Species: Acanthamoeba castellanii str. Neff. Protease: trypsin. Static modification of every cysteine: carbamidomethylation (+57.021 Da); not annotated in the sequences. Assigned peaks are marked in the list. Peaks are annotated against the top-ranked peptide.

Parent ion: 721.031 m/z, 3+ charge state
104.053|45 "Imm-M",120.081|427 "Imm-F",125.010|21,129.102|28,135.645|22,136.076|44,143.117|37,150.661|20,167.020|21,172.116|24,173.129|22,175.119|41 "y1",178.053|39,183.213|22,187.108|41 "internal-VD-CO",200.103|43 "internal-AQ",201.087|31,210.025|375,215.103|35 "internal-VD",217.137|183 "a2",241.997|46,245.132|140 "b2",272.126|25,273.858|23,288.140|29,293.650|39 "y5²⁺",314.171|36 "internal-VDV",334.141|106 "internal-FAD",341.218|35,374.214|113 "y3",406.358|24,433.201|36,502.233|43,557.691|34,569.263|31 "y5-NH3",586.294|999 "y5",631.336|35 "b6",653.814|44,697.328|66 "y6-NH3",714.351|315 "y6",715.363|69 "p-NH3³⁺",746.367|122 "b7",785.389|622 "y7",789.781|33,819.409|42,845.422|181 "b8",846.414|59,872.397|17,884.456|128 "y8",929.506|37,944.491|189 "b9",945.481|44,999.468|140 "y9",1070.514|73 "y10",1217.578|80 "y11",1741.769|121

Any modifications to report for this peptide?
None to report.

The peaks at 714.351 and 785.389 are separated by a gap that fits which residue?
That is a gap of 71.038, so it matches alanine (A) (residue mass 71.037).

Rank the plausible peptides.
MLVGMVDVVFADVAQPDQAR
Confidence in the match: 0.99

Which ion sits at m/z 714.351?
The signal at m/z 714.351 corresponds to y6, namely the last 6 residues (QPDQAR), charge 1+.

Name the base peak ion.
Ion y5 is the peak at m/z 586.294: the last 5 residues (PDQAR), charge 1+.